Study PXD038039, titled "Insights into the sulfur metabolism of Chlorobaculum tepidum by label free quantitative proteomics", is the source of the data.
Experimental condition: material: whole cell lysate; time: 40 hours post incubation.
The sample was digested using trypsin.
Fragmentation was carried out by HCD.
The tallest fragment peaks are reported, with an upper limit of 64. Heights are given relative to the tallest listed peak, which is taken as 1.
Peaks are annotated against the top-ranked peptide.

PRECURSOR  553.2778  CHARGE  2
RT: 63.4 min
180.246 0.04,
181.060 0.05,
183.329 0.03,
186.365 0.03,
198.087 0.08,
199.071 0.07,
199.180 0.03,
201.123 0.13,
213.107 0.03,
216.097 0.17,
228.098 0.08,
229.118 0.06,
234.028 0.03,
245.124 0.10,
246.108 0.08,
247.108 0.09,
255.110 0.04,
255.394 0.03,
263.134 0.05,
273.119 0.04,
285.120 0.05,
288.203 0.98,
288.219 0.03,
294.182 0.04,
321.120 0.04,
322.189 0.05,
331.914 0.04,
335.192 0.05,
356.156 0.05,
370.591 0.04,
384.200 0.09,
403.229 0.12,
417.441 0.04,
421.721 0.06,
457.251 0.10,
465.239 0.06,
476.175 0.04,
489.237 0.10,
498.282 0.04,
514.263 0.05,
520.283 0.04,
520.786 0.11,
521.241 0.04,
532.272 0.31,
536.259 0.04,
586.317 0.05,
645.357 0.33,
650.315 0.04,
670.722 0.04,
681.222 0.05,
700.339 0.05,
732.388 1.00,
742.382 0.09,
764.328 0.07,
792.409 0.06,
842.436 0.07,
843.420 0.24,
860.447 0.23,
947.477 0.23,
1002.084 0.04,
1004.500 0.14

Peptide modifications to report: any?
Modifications to report: none.

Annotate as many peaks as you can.
288.203 -> y2, 403.229 -> y3, 532.272 -> y4, 645.357 -> y5, 732.388 -> y6, 860.447 -> y7, 947.477 -> y8, 1004.500 -> y9, 246.108 -> b3, 514.263 -> y4-H2O, 842.436 -> y7-H2O, 843.420 -> y7-NH3, 421.721 -> y7-H2O^2, 465.239 -> y8-H2O^2, 228.098 -> b3-H2O, 356.156 -> b4-H2O, 198.087 -> SQ-H2O internal, 201.123 -> SL internal, 216.097 -> SQ internal, 229.118 -> DL internal, 255.110 -> GSQ-H2O internal, 273.119 -> GSQ internal

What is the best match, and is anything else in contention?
{"TGSQSLEDLR": "firm"}

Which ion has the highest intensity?
mz=732.388; ion=y6; description=the last 6 residues (SLEDLR), charge 1+

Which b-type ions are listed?
b3.